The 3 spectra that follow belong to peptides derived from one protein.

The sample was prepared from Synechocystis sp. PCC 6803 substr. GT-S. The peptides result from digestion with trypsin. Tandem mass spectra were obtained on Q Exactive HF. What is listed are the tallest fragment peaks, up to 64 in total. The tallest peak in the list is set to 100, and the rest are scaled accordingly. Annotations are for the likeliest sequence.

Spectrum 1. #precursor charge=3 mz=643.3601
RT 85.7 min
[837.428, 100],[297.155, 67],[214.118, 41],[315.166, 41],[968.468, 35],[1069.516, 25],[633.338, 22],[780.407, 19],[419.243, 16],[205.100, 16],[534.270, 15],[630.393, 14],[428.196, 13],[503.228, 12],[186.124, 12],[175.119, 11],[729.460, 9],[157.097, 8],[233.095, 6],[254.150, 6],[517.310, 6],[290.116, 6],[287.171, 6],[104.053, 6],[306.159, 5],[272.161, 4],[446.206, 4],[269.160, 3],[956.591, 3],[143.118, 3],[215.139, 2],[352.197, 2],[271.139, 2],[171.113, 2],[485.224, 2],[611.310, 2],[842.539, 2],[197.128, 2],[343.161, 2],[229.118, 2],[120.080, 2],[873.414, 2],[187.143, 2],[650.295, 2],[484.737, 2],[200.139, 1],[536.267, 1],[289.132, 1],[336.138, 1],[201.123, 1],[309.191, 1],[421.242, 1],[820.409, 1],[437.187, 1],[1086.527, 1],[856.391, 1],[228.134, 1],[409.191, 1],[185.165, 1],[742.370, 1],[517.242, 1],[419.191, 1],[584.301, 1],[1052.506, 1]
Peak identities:
| m/z | ion |
|---|---|
| 104.05 | imm(M) |
| 175.12 | y1 |
| 201.12 | a2 |
| 229.12 | b2 |
| 290.12 | int SAM |
| 315.17 | a3 |
| 343.16 | b3 |
| 517.31 | y4 |
| 584.30 | b5 |
| 630.39 | y5 |
| 729.46 | y6 |
| 742.37 | b7 |
| 842.54 | y7 |
| 856.39 | b8-NH3 |
| 873.41 | b8 |
| 956.59 | y8 |
| 1086.53 | b10 |
Candidate: VENLQSAMVNLVLTQIR - firm, 99%

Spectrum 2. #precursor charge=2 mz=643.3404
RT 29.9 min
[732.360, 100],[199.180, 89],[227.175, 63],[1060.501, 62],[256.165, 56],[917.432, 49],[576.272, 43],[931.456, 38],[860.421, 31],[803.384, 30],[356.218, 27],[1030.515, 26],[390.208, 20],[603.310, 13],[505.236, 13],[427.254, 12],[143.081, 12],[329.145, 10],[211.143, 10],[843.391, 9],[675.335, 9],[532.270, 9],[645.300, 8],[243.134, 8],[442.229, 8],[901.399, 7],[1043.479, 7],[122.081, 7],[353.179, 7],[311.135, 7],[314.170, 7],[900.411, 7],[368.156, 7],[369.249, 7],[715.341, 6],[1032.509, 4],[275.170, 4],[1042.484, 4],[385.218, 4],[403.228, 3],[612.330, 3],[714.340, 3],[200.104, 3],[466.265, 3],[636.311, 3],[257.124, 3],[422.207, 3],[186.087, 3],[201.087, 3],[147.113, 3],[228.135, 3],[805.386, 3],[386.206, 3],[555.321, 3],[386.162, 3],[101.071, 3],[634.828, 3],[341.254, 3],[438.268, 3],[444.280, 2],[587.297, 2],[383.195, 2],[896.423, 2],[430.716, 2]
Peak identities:
| m/z | ion |
|---|---|
| 101.07 | imm(Q) |
| 143.08 | b2 |
| 147.11 | y1 |
| 256.17 | b3 |
| 275.17 | y2 |
| 311.14 | int AEQ-H2O |
| 329.15 | int AEQ |
| 341.25 | a4 |
| 369.25 | b4 |
| 385.22 | y3-H2O |
| 386.21 | y3-NH3 |
| 403.23 | y3 |
| 466.27 | b5-NH3 |
| 532.27 | y4 |
| 603.31 | y5 |
| 634.83 | parent-NH3++ |
| 714.34 | y6-H2O |
| 803.38 | y7 |
| 900.41 | y8-NH3 |
| 917.43 | y8 |
| 1030.52 | y9 |
Candidate: AAILNAEAEQQK - firm, 99%
Likely co-fragmented peptide: IIEAQGVADSQR [z=2] - b2 227.18, b3 356.22, y3 390.21, b4 427.25, y4 505.24, y5 576.27, b6 612.33, y7 732.36, y8 860.42, y9 931.46, y10 1060.50

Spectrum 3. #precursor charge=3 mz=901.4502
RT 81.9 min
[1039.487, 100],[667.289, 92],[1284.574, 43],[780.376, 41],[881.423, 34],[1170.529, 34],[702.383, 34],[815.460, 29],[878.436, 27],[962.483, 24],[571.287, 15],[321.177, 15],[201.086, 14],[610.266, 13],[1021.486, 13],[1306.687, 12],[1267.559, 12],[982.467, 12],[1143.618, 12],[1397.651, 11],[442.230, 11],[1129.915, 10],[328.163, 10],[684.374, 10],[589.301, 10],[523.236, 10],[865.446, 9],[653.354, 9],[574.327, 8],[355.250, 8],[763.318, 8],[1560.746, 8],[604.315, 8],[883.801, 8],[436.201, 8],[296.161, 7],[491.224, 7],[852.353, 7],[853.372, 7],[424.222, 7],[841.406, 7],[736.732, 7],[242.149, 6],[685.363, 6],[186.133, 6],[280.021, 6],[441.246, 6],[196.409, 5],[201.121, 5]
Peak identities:
| m/z | ion |
|---|---|
| 201.09 | b2 |
| 242.15 | int LQ |
| 296.16 | b3-H2O |
| 321.18 | y3 |
| 328.16 | int AQQ |
| 424.22 | b4-H2O |
| 436.20 | y4 |
| 441.25 | int LAQQ |
| 442.23 | b4 |
| 491.22 | int AQQY |
| 523.24 | y5 |
| 571.29 | b5-H2O |
| 589.30 | b5 |
| 610.27 | y6 |
| 667.29 | y7 |
| 684.37 | b6-H2O |
| 685.36 | b6-NH3 |
| 702.38 | b6 |
| 780.38 | y8 |
| 815.46 | b7 |
| 881.42 | y9 |
| 982.47 | y10 |
| 1021.49 | y11-H2O |
| 1039.49 | y11 |
| 1170.53 | y12 |
| 1267.56 | y13-NH3 |
| 1284.57 | y13 |
| 1397.65 | y14 |
| 1560.75 | y15 |
Candidate: EALQFLLAQQYLNMGTTIGSSDSSK - firm, 99%

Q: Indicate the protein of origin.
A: Uncharacterized protein slr1128 (slr1128, P72655).

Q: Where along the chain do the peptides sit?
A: VENLQSAMVNLVLTQIR (101-117), AAILNAEAEQQK (217-228), EALQFLLAQQYLNMGTTIGSSDSSK (255-279).

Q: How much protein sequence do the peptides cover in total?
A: The peptides include 54 of the 321 residues of the protein (17%).